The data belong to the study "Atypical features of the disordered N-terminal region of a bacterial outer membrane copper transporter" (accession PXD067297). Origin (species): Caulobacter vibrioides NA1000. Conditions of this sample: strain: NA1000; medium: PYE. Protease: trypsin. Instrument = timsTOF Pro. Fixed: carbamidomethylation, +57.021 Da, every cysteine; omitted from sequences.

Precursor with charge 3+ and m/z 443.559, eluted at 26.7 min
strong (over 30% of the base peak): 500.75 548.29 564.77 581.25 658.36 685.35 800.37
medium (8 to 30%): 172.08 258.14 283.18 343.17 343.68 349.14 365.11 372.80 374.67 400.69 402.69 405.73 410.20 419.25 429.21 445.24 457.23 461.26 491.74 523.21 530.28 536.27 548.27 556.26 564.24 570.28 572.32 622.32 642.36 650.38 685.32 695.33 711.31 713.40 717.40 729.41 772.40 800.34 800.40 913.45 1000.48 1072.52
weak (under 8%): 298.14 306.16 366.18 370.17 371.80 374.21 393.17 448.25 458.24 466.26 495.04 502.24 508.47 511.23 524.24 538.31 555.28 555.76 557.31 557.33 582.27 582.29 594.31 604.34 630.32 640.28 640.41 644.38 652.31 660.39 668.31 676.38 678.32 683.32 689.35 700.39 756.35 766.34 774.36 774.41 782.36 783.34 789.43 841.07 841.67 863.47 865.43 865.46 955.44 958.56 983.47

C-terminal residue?
R = arginine.

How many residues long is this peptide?
It contains 12 residues.

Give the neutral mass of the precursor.
Take the m/z, subtract 1.00728, multiply what remains by 3, and you get 1327.655 Da.

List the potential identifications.
TVGASIDHELMR
Chance of being right: 99%

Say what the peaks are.
- y6, 800.37
- y10^2, 564.77
- y5, 685.35
- y4, 548.29
- y8^2, 500.75
- y4-H2O, 530.28
- b3, 258.14
- y6^2, 400.69
- y8, 1000.48
- y10-NH3^2, 556.26
- y3, 419.25
- y7, 913.45
- y8-H2O^2, 491.74
- y7^2, 457.23
- y9^2, 536.27
- y5-NH3, 668.31
- y6-NH3, 783.34
- IDH internal, 366.18
- y2, 306.16
- HELM internal, 511.23
- y8-NH3, 983.47
- y6-H2O, 782.36

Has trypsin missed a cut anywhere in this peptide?
Zero.

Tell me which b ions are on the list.
b3.